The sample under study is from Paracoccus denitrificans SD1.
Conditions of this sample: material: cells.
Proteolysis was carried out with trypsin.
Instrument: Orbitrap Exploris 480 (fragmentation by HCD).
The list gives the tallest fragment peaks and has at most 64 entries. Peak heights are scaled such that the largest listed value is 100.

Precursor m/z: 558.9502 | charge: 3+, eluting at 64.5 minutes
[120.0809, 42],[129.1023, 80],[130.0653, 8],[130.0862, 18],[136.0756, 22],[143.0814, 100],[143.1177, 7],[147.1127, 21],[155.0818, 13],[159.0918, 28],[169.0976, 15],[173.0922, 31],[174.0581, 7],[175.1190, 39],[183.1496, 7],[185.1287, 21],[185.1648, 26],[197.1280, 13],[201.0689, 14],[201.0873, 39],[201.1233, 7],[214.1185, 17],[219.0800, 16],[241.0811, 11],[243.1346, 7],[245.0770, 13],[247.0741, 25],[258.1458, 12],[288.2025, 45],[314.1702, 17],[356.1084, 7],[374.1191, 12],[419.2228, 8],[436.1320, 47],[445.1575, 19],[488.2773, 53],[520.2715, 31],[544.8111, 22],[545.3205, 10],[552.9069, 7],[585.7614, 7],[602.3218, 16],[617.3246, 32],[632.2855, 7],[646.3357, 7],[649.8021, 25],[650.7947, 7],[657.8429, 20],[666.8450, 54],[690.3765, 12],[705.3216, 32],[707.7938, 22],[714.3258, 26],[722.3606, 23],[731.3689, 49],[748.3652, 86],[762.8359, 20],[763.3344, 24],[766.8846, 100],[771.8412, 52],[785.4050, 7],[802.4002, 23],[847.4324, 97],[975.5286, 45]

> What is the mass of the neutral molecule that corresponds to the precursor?
Mass (neutral) 1673.829 Da, computed as (m/z − 1.00728) × 3.

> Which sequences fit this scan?
AAAEEDLKVMEAELR, 99%

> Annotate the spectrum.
[(143.0814, "b2"), (173.0922, "AE-CO internal"), (175.1190, "y1"), (201.0873, "AE internal"), (214.1185, "b3"), (243.1346, "EL internal"), (245.0770, "ED internal"), (288.2025, "y2"), (314.1702, "AEL internal"), (356.1084, "EED-H2O internal"), (374.1191, "EED internal"), (445.1575, "AEED internal"), (488.2773, "y4"), (544.8111, "y9²⁺"), (602.3218, "y10²⁺"), (617.3246, "y5"), (657.8429, "y11-H2O²⁺"), (666.8450, "y11²⁺"), (722.3606, "y12-H2O²⁺"), (731.3689, "y12²⁺"), (748.3652, "y6"), (766.8846, "y13²⁺"), (802.4002, "y14²⁺"), (847.4324, "y7"), (975.5286, "y8")]

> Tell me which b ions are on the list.
b2 and b3.

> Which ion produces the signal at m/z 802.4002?
At m/z 802.4002 the ion is y14²⁺, which denotes the last 14 residues (AAEEDLKVMEAELR), charge 2+.

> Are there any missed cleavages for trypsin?
Yes: after K8 (1 in all).